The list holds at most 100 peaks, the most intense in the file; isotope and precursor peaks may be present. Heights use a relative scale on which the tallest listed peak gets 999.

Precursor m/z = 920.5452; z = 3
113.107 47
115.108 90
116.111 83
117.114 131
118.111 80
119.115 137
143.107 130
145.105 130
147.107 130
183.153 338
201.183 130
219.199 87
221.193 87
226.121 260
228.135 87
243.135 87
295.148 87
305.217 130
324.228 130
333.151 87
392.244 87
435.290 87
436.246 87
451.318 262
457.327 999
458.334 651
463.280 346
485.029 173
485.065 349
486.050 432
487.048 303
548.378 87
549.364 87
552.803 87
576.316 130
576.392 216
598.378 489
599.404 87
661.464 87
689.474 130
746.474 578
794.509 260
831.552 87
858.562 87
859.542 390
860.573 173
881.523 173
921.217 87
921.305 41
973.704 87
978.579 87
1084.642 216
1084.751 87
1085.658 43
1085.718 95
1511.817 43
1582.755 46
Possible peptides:
#1 [+304.2054]-SAILGLPQPLLELNDSPVFK[+304.2054] 90%
PTMs: an iTRAQ 8-plex tag on the N-terminus and an iTRAQ 8-plex tag on K20
Formula: C114[13C]14H211N29[15N]2O35
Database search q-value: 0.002
Residues the ladder does not order: I3-G5, P7-Q8, P9-D15, P17-V18
Matched peaks: tag reporter (113.107); tag reporter (115.108); tag reporter (116.111); tag reporter (117.114); tag reporter (118.111); tag reporter (119.115); PLL internal (324.228); b1 (392.244); a2 (435.290); y1 (451.318); b2 (463.280); a3 (548.378); y2 (598.378); b5 (746.474); y4 (794.509); a6 (831.552); b6 (859.542); y5 (881.523); b8 (1084.642)

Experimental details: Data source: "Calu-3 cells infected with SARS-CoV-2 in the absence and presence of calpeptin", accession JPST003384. Taxon: Homo sapiens. Sample conditions: strain: Calu-3; material: cells. The peptides come from proteins digested with trypsin. Data acquired on TripleTOF 5600.